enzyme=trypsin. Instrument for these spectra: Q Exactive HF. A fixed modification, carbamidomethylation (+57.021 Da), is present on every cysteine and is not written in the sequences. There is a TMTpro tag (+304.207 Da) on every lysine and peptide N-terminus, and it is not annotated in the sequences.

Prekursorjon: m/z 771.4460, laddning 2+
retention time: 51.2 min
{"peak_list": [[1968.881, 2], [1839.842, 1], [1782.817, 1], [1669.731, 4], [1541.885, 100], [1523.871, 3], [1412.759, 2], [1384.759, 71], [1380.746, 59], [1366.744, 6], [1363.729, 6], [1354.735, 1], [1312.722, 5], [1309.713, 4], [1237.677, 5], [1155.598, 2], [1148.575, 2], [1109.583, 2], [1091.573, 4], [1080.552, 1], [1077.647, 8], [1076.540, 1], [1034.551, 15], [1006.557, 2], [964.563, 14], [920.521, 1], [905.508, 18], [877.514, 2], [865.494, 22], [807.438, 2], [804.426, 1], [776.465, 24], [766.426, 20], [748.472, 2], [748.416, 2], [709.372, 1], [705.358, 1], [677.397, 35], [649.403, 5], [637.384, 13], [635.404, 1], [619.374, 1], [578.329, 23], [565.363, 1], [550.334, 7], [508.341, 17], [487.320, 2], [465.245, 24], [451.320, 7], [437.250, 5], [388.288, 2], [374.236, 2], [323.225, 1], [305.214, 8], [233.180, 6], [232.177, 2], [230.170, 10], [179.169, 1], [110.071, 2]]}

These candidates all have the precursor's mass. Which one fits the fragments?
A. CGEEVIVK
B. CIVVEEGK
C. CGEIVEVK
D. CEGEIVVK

Choice B, CIVVEEGK.

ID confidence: 0.99
Matched peaks: 451.320 = y1 +K; 508.341 = y2 +G; 637.384 = y3 +E; 766.426 = y4 +E; 865.494 = y5 +V; 964.563 = y6 +V; 1077.647 = y7 +I; 465.245 = b1 +C; 578.329 = b2 +I; 677.397 = b3 +V; 776.465 = b4 +V; 905.508 = b5 +E; 1034.551 = b6 +E; 1091.573 = b7 +G; 619.374 = y3-H2O; 748.416 = y4-H2O; 437.250 = a1; 550.334 = a2; 649.403 = a3; 748.472 = a4; 877.514 = a5; 1006.557 = a6; 1541.885 = precursor; 305.214 = cleaved tag